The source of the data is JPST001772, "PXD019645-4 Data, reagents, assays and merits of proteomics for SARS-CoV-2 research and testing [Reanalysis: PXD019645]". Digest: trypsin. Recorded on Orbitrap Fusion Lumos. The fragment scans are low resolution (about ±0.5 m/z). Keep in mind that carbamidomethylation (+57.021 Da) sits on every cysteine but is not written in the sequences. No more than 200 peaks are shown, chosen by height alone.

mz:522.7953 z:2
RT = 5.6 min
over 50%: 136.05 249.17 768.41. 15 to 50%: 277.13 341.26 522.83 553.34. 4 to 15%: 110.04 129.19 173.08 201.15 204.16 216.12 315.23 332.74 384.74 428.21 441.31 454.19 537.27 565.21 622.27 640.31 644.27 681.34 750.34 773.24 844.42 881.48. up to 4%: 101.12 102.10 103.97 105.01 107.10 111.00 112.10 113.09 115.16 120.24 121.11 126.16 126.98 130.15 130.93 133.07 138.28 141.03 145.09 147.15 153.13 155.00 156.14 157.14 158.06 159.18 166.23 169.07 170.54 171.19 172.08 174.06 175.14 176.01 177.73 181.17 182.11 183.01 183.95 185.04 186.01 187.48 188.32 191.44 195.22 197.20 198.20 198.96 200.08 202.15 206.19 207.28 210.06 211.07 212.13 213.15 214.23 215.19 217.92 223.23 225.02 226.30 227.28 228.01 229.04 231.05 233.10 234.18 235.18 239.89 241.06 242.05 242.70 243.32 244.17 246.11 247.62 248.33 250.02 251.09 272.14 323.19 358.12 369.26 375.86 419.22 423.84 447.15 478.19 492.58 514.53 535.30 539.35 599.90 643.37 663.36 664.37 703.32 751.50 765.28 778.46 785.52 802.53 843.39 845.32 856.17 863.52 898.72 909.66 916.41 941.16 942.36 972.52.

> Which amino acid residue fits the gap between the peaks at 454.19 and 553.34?
Gap of 99.15 observed, consistent with residue mass 99.07 for valine (V).

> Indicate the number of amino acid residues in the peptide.
The peptide is 9 residues long.

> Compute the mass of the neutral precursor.
The calculation (m/z − 1.00728) × 2 returns 1043.576 Da.

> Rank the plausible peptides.
YLSQVLHGK
Certainty: firm, 99%

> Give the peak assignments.
mz,ion
768.41,y7
249.17,a2
341.26,y3
277.13,b2
553.34,y5
454.19,y4
881.48,y8
204.16,y2
750.34,y7-H2O
110.04,immonium H
384.74,y7++
681.34,y6
664.37,y6-NH3
323.19,y3-H2O
147.15,y1
663.36,y6-H2O
863.52,y8-H2O
751.50,y7-H2O M+1

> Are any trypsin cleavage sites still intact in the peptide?
None present.

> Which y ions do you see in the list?
y1, y2, y3, y4, y5, y6, y7 and y8.

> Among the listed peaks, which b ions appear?
b2.